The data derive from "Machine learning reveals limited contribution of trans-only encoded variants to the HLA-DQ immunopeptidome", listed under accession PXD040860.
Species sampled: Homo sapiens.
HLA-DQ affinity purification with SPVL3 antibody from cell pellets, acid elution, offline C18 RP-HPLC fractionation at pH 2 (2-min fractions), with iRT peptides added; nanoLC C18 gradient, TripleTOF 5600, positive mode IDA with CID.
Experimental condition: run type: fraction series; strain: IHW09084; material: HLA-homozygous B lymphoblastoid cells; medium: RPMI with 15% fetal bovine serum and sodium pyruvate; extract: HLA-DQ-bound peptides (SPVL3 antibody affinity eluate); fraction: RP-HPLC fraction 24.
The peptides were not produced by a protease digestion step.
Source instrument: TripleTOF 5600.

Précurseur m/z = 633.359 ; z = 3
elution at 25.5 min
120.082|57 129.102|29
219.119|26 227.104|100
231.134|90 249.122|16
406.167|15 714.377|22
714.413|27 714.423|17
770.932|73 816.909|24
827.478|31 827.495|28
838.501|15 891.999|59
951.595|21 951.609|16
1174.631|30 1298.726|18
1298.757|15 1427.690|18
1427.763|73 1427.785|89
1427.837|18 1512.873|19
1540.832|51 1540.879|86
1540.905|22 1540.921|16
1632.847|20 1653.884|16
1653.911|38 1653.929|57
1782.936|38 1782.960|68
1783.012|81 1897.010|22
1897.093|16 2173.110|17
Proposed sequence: KPKKENIIAFEEIIEP
Probability: 90%
PTMs: none
Molecular formula: C88H144N20O26
Calculated monoisotopic mass: 1897.0561 Da
Bonds covered: 7 of 15
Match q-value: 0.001
From protein: Solute carrier family 12 member 2 (SLC12A2, P55011)
Organism: Homo sapiens
Observed mass: 1897.055 Da
Residues whose order the peaks leave open: K1-I7, A9-E11
Fragment assignments: 838.501 b(7), 951.595 b(8), 1298.757 b(11), 1427.785 b(12), 1540.879 b(13), 770.932 b(13)(2+), 1653.929 b(14), 827.478 b(14)(2+), 1783.012 b(15), 891.999 b(15)(2+), 227.104 y(2)-H2O, 1512.873 a(13), 120.082 imm F